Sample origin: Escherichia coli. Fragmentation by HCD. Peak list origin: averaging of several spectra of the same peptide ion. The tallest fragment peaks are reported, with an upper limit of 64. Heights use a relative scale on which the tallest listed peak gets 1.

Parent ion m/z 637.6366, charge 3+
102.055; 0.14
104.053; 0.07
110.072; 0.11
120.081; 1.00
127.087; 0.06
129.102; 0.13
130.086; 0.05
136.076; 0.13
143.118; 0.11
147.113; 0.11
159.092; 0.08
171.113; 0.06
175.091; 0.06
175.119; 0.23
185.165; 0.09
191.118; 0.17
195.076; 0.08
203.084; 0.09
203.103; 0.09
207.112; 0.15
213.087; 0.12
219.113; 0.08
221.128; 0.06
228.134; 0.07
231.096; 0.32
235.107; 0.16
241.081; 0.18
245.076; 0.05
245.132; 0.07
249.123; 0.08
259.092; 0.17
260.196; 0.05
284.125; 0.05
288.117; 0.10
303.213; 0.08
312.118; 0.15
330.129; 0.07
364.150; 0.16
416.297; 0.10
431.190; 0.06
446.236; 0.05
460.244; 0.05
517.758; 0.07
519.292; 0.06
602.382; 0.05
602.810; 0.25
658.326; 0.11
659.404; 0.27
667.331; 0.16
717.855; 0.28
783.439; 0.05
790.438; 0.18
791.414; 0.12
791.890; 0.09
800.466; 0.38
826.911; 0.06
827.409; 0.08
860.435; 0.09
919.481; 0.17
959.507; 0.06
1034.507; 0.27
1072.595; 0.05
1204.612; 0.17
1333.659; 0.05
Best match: EEAFTEGLDEMGWLKR (prob. 0.99)
Mods: none | Molecular formula: C84H127N21O28S | Share of listed intensity explained: 66% | Cleavages seen: 13 of 15 | From protein: Trimethylamine-N-oxide reductase 1 (torA, P33225) | Taxon: Escherichia coli | Order not shown by the fragments: G7-L8
Fragment assignments: {"imm(F)": 120.081, "a2": 231.096, "y12^2+": 717.855, "y8": 1034.507, "y5": 659.404, "y10^2+": 602.810, "y1": 175.119, "b2-18": 241.081, "y6": 790.438, "y7": 919.481, "b2": 259.092, "y10": 1204.612, "internal AF-28": 191.118, "y11^2+": 667.331, "b3-18": 312.118, "a1": 102.055, "internal GL-28": 143.118, "y11-18^2+": 658.326, "internal TEG": 288.117, "y3": 416.297, "internal AF": 219.113, "imm(W)": 159.092, "y2": 303.213, "internal FT": 249.123, "y14^2+ 13C": 827.409, "y8^2+": 517.758, "imm(M)": 104.053, "b3": 330.129, "internal FT-28": 221.128, "internal GL": 171.113, "y14^2+": 826.911, "y11": 1333.659, "y7^2+": 460.244, "y4": 602.382, "internal DE": 245.076}